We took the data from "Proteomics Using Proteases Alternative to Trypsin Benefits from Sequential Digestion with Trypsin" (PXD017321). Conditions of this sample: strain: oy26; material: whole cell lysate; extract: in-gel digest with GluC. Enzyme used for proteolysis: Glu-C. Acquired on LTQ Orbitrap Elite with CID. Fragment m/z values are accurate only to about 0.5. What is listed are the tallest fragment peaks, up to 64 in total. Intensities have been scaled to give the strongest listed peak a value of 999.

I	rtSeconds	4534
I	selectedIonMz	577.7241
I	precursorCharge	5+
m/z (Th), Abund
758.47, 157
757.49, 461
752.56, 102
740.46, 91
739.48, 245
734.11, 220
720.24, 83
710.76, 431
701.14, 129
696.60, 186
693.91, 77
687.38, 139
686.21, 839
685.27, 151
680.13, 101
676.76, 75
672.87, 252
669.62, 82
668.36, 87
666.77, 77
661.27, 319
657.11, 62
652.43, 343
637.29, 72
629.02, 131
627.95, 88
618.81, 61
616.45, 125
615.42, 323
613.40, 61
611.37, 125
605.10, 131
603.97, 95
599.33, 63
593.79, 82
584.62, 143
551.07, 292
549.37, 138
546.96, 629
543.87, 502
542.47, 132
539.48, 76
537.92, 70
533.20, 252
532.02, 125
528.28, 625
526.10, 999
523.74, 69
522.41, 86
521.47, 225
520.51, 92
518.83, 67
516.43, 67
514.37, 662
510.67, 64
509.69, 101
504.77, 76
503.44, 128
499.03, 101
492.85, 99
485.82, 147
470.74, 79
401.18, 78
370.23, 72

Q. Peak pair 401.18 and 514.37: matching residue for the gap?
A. Gap: 113.19 | Match: leucine or isoleucine (L/I) | Residue mass: 113.08

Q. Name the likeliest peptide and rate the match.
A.
#1 AARKALQSIDLSNKKVC(cam)MIAATLRPE (very strong)

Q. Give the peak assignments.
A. 514.37 = y4 | 757.49 = y7 | 615.42 = y5 | 739.48 = b7 or y7-H2O | 758.47 = y7 iso1 | 584.62 = b11++ | 611.37 = b6 or y16+++ | 616.45 = y5 iso1 | 627.95 = b12++ | 401.18 = y3

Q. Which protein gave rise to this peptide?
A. Putative leucine--tRNA ligase, cytoplasmic (lrs1, Q10490), residues 299 to 324.